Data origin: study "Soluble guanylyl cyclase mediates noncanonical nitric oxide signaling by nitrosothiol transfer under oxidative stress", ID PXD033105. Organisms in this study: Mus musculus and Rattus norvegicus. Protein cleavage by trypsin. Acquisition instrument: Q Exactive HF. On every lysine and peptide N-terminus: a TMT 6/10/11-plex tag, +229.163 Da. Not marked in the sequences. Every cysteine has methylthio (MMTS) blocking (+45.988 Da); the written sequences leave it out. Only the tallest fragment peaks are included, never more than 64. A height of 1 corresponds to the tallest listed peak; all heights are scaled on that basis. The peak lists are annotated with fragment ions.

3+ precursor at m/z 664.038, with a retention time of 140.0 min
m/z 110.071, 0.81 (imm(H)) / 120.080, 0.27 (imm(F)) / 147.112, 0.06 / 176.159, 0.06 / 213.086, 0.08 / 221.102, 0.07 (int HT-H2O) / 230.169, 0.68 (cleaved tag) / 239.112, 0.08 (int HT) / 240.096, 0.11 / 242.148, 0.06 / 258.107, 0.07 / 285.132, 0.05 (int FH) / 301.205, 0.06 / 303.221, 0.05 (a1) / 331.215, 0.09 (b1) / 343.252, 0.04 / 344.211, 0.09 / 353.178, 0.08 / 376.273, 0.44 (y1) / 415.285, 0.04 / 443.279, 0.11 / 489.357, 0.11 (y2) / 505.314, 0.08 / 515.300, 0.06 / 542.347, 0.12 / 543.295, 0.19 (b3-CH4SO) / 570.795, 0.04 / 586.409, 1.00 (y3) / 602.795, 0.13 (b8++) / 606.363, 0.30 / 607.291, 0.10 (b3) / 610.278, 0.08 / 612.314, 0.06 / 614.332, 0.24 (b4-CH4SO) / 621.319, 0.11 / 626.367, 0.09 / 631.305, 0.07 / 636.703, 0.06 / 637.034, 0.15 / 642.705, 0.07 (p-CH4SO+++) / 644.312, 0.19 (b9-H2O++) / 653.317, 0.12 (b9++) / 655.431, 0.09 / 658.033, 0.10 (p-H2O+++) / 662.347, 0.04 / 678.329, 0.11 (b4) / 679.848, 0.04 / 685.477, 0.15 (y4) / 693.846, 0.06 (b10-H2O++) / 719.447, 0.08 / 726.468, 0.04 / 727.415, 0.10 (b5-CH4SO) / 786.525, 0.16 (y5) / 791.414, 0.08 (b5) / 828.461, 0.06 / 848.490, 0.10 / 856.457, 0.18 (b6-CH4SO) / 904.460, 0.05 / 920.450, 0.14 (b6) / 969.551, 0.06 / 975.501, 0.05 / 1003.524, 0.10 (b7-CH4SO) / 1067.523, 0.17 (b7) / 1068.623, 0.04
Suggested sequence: TM(+15.99)EALEFHTVPLK
Confidence in the match: 99%
Mods: oxidation on M2
Calculated mass: 1989.1011 Da
From protein: Galectin-3-binding protein (Lgals3bp, O70513)
Location: 377-389
Protein's organism: Rattus norvegicus
Precursor neutral mass: 1989.092 Da
Stretches of unproven order: M2-E3